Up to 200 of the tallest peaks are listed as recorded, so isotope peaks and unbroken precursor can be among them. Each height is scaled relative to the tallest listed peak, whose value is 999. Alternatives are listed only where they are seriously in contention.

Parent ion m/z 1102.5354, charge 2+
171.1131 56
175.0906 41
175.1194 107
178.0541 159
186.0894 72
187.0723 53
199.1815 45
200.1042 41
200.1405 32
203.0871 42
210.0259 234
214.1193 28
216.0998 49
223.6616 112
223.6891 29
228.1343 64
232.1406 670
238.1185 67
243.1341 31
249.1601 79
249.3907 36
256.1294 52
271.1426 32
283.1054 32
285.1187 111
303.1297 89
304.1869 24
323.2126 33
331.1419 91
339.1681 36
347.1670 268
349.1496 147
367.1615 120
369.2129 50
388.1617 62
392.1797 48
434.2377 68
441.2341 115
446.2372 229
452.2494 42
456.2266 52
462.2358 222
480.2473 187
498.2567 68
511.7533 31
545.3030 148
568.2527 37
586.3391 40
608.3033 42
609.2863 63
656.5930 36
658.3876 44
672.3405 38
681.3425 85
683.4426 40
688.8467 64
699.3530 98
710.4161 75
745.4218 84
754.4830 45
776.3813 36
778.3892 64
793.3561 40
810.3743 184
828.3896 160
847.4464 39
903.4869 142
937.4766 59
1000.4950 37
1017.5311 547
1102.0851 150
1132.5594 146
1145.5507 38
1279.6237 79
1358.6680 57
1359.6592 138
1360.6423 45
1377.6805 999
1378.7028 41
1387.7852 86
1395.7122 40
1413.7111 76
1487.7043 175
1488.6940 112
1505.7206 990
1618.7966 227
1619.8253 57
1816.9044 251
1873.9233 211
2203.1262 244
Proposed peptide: MAQGPTLEPFDNGTSLVVDGR (confident)
Formula: C94H150N26O33S | Precursor mass error: -0.8 ppm | Matched intensity: 55% | Cleavages seen: 17 of 20 | Source protein: Elongator complex protein 1 (IKI3, Q06706) | Position in protein: 428-448 | Observed mass: 2203.056 Da
Matched peaks: y1 = 175.1194 | y2 = 232.1406 | y3 = 347.1670 | y4 = 446.2372 | y5 = 545.3030 | y6 = 658.3876 | y7 = 745.4218 | y9 = 903.4869 | y10 = 1017.5311 | y11 = 1132.5594 | y12 = 1279.6237 | y13++ = 688.8467 | y14 = 1505.7206 | y15 = 1618.7966 | y17 = 1816.9044 | y18 = 1873.9233 | y18++ = 937.4766 | b2 = 203.0871 | b3 = 331.1419 | b4 = 388.1617 | b7 = 699.3530 | b8 = 828.3896 | y10-NH3 = 1000.4950 | y13-H2O = 1358.6680 | y13-NH3 = 1359.6592 | y14-H2O = 1487.7043 | b6-H2O = 568.2527 | b7-H2O = 681.3425 | b8-H2O = 810.3743 | a2 = 175.0906 | int(AQ) = 200.1042 | int(GPT-H2O) = 238.1185 | int(LE) = 243.1341 | int(GPT) = 256.1294 | int(GPTL) = 369.2129 | int(PTLE) = 441.2341

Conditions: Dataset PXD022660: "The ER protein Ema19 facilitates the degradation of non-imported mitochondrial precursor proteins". Organisms in this study: Chlamydomonas reinhardtii and Saccharomyces cerevisiae. Sample conditions: material: cell lysate; medium: full medium with 2% glucose; extract: GFP-Trap co-immunoprecipitation, on-bead tryptic digest. For digestion, trypsin was used. Spectra from Q Exactive HF. Peaks come from MaxQuant's processed lists, in which most multiply charged fragments are given as 1+.